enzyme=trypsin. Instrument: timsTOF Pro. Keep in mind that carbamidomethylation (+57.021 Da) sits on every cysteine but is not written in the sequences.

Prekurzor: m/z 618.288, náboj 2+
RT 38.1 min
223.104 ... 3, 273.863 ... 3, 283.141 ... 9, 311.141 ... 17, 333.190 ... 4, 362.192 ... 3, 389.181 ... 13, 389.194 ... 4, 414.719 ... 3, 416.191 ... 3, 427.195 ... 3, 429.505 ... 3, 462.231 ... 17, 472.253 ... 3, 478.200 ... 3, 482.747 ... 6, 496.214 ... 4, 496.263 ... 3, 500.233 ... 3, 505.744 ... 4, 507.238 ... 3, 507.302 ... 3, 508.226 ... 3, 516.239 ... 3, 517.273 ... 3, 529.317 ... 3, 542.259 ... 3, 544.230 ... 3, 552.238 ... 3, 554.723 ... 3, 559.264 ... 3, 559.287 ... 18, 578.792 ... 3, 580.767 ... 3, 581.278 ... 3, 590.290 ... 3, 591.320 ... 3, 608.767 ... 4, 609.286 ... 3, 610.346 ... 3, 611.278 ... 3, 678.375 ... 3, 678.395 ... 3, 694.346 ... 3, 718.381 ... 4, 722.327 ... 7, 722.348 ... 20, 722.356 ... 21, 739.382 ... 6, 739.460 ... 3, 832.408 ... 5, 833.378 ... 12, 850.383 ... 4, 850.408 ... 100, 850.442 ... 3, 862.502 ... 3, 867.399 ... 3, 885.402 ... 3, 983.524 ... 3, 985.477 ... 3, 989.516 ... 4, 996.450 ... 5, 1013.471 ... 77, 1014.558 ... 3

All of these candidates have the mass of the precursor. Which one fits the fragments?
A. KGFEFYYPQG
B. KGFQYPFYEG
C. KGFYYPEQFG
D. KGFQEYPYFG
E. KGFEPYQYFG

E, namely KGFEPYQYFG. b and y ions that find a matching peak: 3 for A, 2 for B, 7 for C, 7 for D and 9 for E.

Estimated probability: 99%
Interpreted peaks:
* 223.104 = y2
* 333.190 = b3
* 389.181 = internal PYQ
* 462.231 = b4
* 496.214 = y4-18
* 507.238 = b8^2+
* 542.259 = b5-17
* 552.238 = internal PYQY
* 559.287 = b5
* 580.767 = b9^2+
* 609.286 = parent-18^2+
* 722.348 = b6
* 832.408 = b7-18
* 833.378 = b7-17
* 850.408 = b7
* 985.477 = a8
* 996.450 = b8-17
* 1013.471 = b8